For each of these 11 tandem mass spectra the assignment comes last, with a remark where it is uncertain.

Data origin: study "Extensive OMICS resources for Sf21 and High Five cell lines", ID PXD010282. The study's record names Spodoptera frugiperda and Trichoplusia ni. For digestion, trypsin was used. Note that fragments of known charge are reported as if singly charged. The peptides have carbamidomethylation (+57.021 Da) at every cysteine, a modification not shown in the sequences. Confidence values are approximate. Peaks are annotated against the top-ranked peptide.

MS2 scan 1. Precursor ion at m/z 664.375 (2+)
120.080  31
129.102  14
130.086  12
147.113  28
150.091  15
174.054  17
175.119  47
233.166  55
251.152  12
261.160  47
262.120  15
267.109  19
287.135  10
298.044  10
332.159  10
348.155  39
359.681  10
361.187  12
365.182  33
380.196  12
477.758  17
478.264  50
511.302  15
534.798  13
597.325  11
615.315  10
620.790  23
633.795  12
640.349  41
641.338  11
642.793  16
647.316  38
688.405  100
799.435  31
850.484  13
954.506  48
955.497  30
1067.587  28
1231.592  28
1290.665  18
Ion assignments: 147.113 [y1 +K]; 365.182 [y2 +W[Dioxidation]]; 478.264 [y3 +I]; 688.405 [y5 +PI]; 954.506 [y7 +HE]; 477.758 [y7²⁺]; 1067.587 [y8 +L]; 261.160 [b2 +FL]; 511.302 [b4 +LH]; 640.349 [b5 +E]; 850.484 [b7 +PI]; 129.102 [y1-H2O]; 130.086 [y1-NH3]; 348.155 [y2-NH3]; 799.435 [y6-H2O]; 233.166 [a2]; 251.152 [LH internal]; 267.109 [HE internal]; 332.159 [IW[Dioxidation] internal]; 380.196 [LHE internal]; 120.080 [immonium F]
Best hit: FLLHEPIIW[Dioxidation]K
Confidence: strong
Not ruled out: -
Mods: dioxidation on W9
Molecular formula: C66H98N14O15
Monoisotopic mass: 1326.7336 Da
Bond coverage: 7 of 9

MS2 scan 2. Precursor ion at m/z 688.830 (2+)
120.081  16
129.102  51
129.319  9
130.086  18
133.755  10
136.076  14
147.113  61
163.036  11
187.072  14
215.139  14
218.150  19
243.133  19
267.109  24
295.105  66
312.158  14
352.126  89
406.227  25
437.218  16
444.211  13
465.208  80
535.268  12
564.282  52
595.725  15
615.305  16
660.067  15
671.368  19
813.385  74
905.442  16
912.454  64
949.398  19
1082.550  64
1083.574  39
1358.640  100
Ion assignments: 147.113 [y1 +K]; 218.150 [y2 +A]; 406.227 [y4 +TS]; 535.268 [y5 +E]; 813.385 [y7 +FM]; 912.454 [y8 +V]; 1082.550 [y10 +GL]; 295.105 [b2 +[Formyl]-EH]; 352.126 [b3 +G]; 465.208 [b4 +L]; 564.282 [b5 +V]; 129.102 [y1-H2O]; 130.086 [y1-NH3]; 267.109 [a2]; 437.218 [a4]; 120.081 [immonium F]
Best hit: [Formyl]-EHGLVFMETSAK
Confidence: strong
Not ruled out: -
Mods: formylation on the N-terminus
Molecular formula: C60H93N15O20S
Monoisotopic mass: 1375.6442 Da
Bond coverage: 8 of 11

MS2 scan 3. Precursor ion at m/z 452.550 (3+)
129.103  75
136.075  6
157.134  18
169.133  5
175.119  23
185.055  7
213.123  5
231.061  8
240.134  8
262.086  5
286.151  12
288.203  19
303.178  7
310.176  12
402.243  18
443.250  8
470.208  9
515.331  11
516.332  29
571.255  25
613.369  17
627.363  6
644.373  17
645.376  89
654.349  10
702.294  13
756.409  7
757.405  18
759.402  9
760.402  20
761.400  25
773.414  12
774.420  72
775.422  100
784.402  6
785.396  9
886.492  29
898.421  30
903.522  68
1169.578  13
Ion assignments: 310.176 [y2 +YK]; 470.208 [y3 +C]; 571.255 [y4 +T]; 702.294 [y5 +M]; 898.421 [y7 +PV]; 231.061 [b2 +N[Deamidated]D]; 654.349 [b6]; 785.396 [b7 +M]; 129.103 [y1-H2O]; 136.075 [immonium Y]
Best hit: N[Deamidated]DVKPVMTCYK
Confidence: strong
Not ruled out: -
Mods: deamidation on N1
Molecular formula: C58H94N14O19S2
Monoisotopic mass: 1354.6261 Da
Bond coverage: 6 of 10

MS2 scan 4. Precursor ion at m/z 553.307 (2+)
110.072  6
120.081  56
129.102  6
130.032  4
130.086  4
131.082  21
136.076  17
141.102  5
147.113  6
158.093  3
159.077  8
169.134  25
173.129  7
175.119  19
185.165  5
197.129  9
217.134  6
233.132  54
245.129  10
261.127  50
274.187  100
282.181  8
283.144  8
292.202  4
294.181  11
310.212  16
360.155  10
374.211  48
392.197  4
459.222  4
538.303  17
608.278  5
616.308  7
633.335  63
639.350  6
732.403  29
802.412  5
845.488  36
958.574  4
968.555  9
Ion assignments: 175.119 [y1 +R]; 274.187 [y2 +V]; 633.335 [y5 +PFD]; 732.403 [y6 +V]; 845.488 [y7 +L]; 958.574 [y8 +L]; 261.127 [b2 +M[Oxidation]L]; 374.211 [b3 +L]; 158.093 [y1-NH3]; 616.308 [y5-NH3]; 197.129 [b2-CH4SO]; 310.212 [b3-CH4SO]; 233.132 [a2]; 217.134 [PF-CO internal]; 245.129 [PF internal]; 360.155 [PFD internal]; 459.222 [VPFD internal]; 120.081 [immonium F]
Best hit: M[Oxidation]LLVPFDVR
Confidence: very strong
Not ruled out: -
Mods: oxidation on M1
Molecular formula: C51H84N12O13S
Monoisotopic mass: 1104.6002 Da
Bond coverage: 6 of 8

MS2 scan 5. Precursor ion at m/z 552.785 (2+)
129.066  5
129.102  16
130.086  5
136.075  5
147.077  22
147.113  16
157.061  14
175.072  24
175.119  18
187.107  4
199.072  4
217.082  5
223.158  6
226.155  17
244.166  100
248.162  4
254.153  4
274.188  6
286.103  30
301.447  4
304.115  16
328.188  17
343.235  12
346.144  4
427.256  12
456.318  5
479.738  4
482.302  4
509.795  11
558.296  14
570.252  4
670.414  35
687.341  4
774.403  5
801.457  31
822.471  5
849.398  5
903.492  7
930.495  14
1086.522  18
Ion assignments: 147.113 [y1 +K]; 244.166 [y2 +P]; 343.235 [y3 +V]; 456.318 [y4 +L]; 670.414 [y6 +N[Deamidated]V]; 801.457 [y7 +M]; 930.495 [y8 +E]; 175.072 [b2 +SS]; 304.115 [b3 +E]; 129.102 [y1-H2O]; 130.086 [y1-NH3]; 226.155 [y2-H2O]; 157.061 [b2-H2O]; 286.103 [b3-H2O]; 147.077 [a2]; 199.072 [SE-H2O internal]; 217.082 [SE internal]; 328.188 [N[Deamidated]VL internal]; 346.144 [MN[Deamidated]V internal]; 427.256 [N[Deamidated]VLV internal]
Best hit: SSEMN[Deamidated]VLVPK
Confidence: very strong
Not ruled out: -
Mods: deamidation on N5
Molecular formula: C47H81N11O17S
Monoisotopic mass: 1103.5533 Da
Bond coverage: 7 of 9

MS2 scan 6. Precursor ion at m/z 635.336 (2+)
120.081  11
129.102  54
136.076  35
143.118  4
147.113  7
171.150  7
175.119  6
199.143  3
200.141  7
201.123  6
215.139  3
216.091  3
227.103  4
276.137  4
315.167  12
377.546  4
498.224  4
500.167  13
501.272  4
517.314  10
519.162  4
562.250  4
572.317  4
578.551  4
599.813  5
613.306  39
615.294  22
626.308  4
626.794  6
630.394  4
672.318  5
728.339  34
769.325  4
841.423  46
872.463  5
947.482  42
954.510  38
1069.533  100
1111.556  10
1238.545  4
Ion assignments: 175.119 [y1 +R]; 613.306 [y4 +YFQ]; 728.339 [y5 +D]; 841.423 [y6 +L]; 954.510 [y7 +L]; 1069.533 [y8 +D]; 200.141 [b2 +AK]; 315.167 [b3 +D]; 276.137 [FQ internal]; 120.081 [immonium F]; 136.076 [immonium Y]
Best hit: AKDLLDYFQR with an M+1 precursor
Confidence: very strong
Not ruled out: -
Mods: none
Molecular formula: C58H89N15O17
Monoisotopic mass: 1267.6561 Da
Bond coverage: 6 of 9
Protein match: Atlastin-like isoform X1 (LOC113501762, A0A7E5WDP5)

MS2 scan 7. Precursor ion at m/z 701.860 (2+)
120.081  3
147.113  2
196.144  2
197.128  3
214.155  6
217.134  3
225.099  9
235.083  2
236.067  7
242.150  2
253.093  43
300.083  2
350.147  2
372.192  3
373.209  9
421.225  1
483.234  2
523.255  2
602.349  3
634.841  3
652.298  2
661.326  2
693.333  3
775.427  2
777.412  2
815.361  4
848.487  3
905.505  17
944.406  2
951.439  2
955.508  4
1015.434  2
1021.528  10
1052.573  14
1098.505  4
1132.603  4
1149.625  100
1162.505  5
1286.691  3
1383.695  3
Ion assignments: 147.113 [y1 +K]; 602.349 [y5]; 848.487 [y7 +FV]; 905.505 [y8 +G]; 1052.573 [y9 +F]; 1149.625 [y10 +P]; 1286.691 [y11 +H]; 253.093 [b2 +DH]; 350.147 [b3 +P]; 1132.603 [y10-NH3]; 235.083 [b2-H2O]; 225.099 [a2]; 120.081 [immonium F]
Best hit: DHPFGFVARPMK with an M+1 precursor
Confidence: very strong
Not ruled out: -
Mods: none
Molecular formula: C65H96N18O15S
Monoisotopic mass: 1400.7023 Da
Bond coverage: 7 of 11
Protein match: SFRICE_003562 (LOC118268950, A0A2H1VQQ8)

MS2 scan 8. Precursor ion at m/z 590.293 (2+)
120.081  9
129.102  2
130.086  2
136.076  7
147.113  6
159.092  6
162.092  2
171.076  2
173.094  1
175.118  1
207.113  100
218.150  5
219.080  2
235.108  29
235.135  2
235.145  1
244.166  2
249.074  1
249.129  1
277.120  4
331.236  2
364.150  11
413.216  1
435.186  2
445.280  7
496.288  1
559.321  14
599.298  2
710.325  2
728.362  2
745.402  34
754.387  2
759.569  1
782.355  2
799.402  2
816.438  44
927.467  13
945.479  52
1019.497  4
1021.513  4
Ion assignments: 147.113 [y1 +K]; 218.150 [y2 +A]; 331.236 [y3 +L]; 445.280 [y4 +N]; 559.321 [y5 +N]; 745.402 [y6 +W]; 816.438 [y7 +A]; 945.479 [y8 +E]; 235.108 [b2 +SF]; 364.150 [b3 +E]; 435.186 [b4 +A]; 129.102 [y1-H2O]; 130.086 [y1-NH3]; 927.467 [y8-H2O]; 207.113 [a2]; 277.120 [FE internal]; 413.216 [NNLA internal]; 120.081 [immonium F]; 159.092 [immonium W]
Best hit: SFEAWNNLAK
Confidence: very strong
Not ruled out: -
Mods: none
Molecular formula: C54H78N14O16
Monoisotopic mass: 1178.5720 Da
Bond coverage: 8 of 9
Protein match: Tetratricopeptide repeat protein 27 (LOC113508758, A0A7E5X547)

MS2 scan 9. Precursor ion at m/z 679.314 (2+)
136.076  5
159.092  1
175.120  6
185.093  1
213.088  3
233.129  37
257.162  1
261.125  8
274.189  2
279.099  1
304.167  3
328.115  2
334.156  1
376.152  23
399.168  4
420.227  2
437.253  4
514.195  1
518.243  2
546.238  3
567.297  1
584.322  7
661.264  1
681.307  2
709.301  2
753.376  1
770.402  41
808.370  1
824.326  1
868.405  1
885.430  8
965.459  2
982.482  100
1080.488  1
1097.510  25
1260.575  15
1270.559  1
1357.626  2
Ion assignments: 175.120 [y1 +R]; 274.189 [y2 +V]; 437.253 [y3 +Y]; 584.322 [y4 +F]; 770.402 [y5 +W]; 885.430 [y6 +D]; 982.482 [y7 +P]; 1097.510 [y8 +D]; 1260.575 [y9 +Y]; 261.125 [b2 +PY]; 376.152 [b3 +D]; 257.162 [y2-NH3]; 420.227 [y3-NH3]; 567.297 [y4-NH3]; 753.376 [y5-NH3]; 868.405 [y6-NH3]; 965.459 [y7-NH3]; 1080.488 [y8-NH3]; 233.129 [a2]; 1357.626 [precursor]; 185.093 [DP-CO internal]; 213.088 [DP internal]; 279.099 [YD internal]; 328.115 [DPD internal]; 334.156 [WF internal]; 399.168 [PDW internal]; 514.195 [DPDW internal]; 546.238 [PDWF internal]; 709.301 [PDWFY internal]; 808.370 [PDWFYV internal]; 136.076 [immonium Y]; 159.092 [immonium W]
Best hit: PYDPDWFYVR
Confidence: very strong
Not ruled out: -
Mods: none
Molecular formula: C67H84N14O17
Monoisotopic mass: 1356.6139 Da
Bond coverage: 9 of 9

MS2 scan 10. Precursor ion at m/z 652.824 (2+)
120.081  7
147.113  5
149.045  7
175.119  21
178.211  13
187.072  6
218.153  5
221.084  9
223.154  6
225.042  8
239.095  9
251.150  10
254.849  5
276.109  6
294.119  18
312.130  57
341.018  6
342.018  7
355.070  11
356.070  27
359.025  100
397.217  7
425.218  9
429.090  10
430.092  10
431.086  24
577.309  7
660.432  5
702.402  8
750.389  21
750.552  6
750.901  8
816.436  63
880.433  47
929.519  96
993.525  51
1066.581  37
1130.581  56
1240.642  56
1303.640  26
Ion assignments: 175.119 [y1 +R]; 880.433 [y6]; 993.525 [y7 +L]; 1130.581 [y8 +H]; 312.130 [b3 +SSH]; 425.218 [b4 +L]; 816.436 [y6-CH4SO]; 929.519 [y7-CH4SO]; 1066.581 [y8-CH4SO]; 294.119 [b3-H2O]; 397.217 [a4]
Best hit: SSHLNW[Dioxidation]M[Oxidation]IIR
Confidence: very weak
Not ruled out: -

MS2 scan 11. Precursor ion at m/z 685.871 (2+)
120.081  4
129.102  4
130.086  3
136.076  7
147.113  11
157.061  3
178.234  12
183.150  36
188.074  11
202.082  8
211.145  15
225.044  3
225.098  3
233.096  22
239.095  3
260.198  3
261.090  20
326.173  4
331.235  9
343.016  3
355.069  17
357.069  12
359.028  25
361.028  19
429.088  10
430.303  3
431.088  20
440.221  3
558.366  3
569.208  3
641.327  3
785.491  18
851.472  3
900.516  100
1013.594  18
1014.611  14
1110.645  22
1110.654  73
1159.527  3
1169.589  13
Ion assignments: 147.113 [y1 +K]; 260.198 [y2 +I]; 331.235 [y3 +A]; 430.303 [y4 +V]; 558.366 [y5 +Q]; 785.491 [y7 +NL]; 900.516 [y8 +N[Deamidated]]; 1013.594 [y9 +L]; 1110.654 [y10 +P]; 261.090 [b2 +ME]; 129.102 [y1-H2O]; 130.086 [y1-NH3]; 233.096 [a2]; 183.150 [PL-CO internal]; 211.145 [PL internal]; 326.173 [PLN[Deamidated] internal]
Best hit: MEPLN[Deamidated]NLQVAIK
Confidence: very strong
Not ruled out: -
Mods: deamidation on N5
Molecular formula: C60H103N15O19S
Monoisotopic mass: 1369.7275 Da
Bond coverage: 9 of 11